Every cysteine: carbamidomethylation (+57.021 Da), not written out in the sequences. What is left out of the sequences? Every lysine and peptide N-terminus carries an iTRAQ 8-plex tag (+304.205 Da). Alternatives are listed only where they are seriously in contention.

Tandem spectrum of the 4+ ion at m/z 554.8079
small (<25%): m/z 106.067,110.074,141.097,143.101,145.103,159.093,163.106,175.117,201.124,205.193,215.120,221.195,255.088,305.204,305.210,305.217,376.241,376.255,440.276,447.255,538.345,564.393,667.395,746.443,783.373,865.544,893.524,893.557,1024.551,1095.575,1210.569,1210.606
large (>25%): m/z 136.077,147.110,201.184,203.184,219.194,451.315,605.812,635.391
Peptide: RDGLFMADVNTQLK
Chance of being right: 0.99
PTMs: only the fixed ones; Formula: C83[13C]14H162N26[15N]2O28S; Theoretical neutral mass: 2215.2244 Da; Intensity explained: 32%; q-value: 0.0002; Residues the ladder does not order: R1-L4, V9-Q12
Fragment matches:
* 451.315 = y1
* 564.393 = y2
* 746.443 = b4
* 893.524 = b5
* 447.255 = b5++
* 1024.551 = b6
* 1095.575 = b7
* 1210.606 = b8
* 605.812 = b8++
* 305.210 = intact tag

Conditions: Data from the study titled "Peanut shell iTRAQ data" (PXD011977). Organism(s): Arachis hypogaea. The sample: run type: fraction series; material: shell; extract: high-pH reversed-phase peptide fraction; itraq channels: mixed treatment conditions. The proteins underwent trypsin digestion. Spectrometer: TripleTOF 5600.